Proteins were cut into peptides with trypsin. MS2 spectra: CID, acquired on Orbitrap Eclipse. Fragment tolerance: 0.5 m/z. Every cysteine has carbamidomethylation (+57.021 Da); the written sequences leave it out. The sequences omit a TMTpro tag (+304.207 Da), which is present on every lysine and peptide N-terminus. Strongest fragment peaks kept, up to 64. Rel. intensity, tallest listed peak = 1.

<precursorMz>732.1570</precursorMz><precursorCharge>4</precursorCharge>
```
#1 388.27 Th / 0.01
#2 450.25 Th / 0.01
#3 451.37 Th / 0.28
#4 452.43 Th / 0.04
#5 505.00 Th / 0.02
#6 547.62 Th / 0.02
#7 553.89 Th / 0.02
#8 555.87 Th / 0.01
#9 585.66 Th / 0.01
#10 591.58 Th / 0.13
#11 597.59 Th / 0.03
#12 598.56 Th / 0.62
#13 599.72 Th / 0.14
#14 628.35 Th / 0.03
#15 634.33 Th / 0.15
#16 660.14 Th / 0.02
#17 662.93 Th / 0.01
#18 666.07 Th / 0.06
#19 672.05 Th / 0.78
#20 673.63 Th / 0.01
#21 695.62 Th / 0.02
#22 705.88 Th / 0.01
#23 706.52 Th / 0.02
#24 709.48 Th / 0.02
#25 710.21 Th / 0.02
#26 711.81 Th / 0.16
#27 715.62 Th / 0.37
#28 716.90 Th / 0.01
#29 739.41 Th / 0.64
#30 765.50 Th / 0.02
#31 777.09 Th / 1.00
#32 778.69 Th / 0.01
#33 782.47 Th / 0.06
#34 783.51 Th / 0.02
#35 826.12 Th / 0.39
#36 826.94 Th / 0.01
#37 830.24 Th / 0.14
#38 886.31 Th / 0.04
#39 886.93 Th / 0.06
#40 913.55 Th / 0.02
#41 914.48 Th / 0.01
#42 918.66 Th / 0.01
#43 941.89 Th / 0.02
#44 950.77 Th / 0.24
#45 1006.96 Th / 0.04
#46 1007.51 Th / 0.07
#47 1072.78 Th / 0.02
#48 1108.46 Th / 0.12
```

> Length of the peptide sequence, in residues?
It contains 18 residues.

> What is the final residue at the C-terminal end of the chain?
That is lysine (K).

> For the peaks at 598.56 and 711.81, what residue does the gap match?
Taking the difference yields 113.25, in agreement with leucine or isoleucine (L/I), residue mass 113.08.

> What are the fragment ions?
{"y1": 451.37, "y2": 598.56, "y3": 711.81, "y4": 782.47, "b10²⁺": 830.24, "b11²⁺": 886.93, "b12²⁺": 950.77, "b13²⁺": 1007.51, "b14²⁺": 1072.78, "b15²⁺": 1108.46, "y8²⁺ or b12³⁺": 634.33, "y1 iso1": 452.43, "y2 iso1": 599.72, "y4 iso1": 783.51}

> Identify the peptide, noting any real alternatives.
KEEDGSSSTEIQLMAIFK
How sure: near certain, 99%
Competing matches: none

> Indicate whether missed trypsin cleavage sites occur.
1 found, after K1.

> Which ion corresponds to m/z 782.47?
The ion y4 accounts for m/z 782.47: the last 4 residues (AIFK), charge 1+.